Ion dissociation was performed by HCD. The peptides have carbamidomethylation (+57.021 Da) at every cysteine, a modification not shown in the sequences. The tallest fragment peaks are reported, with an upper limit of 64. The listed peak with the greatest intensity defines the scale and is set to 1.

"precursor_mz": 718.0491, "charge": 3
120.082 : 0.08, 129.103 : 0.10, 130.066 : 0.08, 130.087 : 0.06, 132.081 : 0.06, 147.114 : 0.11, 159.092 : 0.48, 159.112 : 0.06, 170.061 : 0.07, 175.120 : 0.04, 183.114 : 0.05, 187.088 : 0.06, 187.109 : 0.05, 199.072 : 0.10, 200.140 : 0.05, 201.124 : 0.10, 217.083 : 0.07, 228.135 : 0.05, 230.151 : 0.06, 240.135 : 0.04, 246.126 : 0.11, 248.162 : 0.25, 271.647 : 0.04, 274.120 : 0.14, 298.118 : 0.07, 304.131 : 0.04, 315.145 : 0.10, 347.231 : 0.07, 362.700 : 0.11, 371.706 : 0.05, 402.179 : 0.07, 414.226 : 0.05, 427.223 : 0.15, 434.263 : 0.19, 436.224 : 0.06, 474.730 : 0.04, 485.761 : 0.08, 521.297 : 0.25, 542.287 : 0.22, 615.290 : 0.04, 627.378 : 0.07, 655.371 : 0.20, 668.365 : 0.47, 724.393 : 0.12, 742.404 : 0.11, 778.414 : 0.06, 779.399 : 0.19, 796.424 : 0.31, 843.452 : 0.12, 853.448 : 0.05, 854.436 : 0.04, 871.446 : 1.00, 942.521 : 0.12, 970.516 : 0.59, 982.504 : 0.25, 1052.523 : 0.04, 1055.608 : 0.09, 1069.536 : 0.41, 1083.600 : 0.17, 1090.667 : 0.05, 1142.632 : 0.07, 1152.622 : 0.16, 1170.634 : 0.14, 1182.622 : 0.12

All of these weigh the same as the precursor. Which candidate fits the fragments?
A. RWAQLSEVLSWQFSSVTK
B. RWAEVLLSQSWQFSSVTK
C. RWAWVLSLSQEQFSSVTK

Selected: A, RWAQLSEVLSWQFSSVTK. How many b and y ions match? 22 for A, 12 for B and 8 for C.

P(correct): 0.99
Interpreted peaks: y1 147.114, y2 248.162, y3 347.231, y4 434.263, y5 521.297, y6 668.365, y7 796.424, y8 982.504, y9 1069.536, y10 1182.622, b3 414.226, b4 542.287, b4^2 271.647, b5 655.371, b6 742.404, b6^2 371.706, b7 871.446, b7^2 436.224, b8 970.516, b8^2 485.761, b9 1083.600, b10 1170.634, y1-18 129.103, y1-17 130.087, y2-18 230.151, y7-18 778.414, y7-17 779.399, b6-18 724.393, b6-18^2 362.700, b7-18^2 427.223, b10-18 1152.622, a5 627.378, a7 843.452, a8 942.521, a9 1055.608, a10 1142.632, internal-SV-28 159.112, internal-LS-18 183.114, internal-SV 187.109, internal-SE-18 199.072, internal-LS 201.124, internal-SE 217.083, internal-SW-28 246.126, internal-SW 274.120, internal-WQ 315.145, internal-SWQ 402.179, imm F 120.082, imm W 159.092